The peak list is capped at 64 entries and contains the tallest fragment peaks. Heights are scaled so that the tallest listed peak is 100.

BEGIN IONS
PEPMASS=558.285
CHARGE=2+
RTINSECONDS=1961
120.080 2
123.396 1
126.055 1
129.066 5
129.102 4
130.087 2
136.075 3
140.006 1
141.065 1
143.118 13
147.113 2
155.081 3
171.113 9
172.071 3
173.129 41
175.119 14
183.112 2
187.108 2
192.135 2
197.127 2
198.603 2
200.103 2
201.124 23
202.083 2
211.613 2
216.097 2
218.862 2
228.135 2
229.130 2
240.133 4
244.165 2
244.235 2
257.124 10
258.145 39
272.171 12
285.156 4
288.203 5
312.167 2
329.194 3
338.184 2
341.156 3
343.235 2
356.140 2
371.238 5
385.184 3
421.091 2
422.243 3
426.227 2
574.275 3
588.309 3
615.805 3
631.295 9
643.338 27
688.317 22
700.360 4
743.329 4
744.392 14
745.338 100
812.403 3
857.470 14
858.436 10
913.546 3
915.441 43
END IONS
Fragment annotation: int. LG-CO (143.12); int. GP (155.08); int. LG (171.11); int. GGG (172.07); a2 (173.13); y1 (175.12); b2-H2O (183.11); b2 (201.12); int. GLG (228.14); b3-H2O (240.13); b3 (258.15); y2 (272.17); int. GLGG (285.16); y3-NH3 (312.17); y3 (329.19); y6 (574.28); y7 (631.30); y8 (688.32); y9 (745.34); y10 (858.44); y11 (915.44)
Interpretation: SLGLGGGGGMGPR
Certainty: very high
Molecular formula: C45H78N16O15S; Share of listed intensity explained: 69%; Backbone bonds with an ion: 9 of 12; From protein: Ephrin-B3 (EFNB3, Q15768); Residues the ladder does not order: S1-L2, G8-M10

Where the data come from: The sample analysed here came from Homo sapiens. Fragmentation = HCD.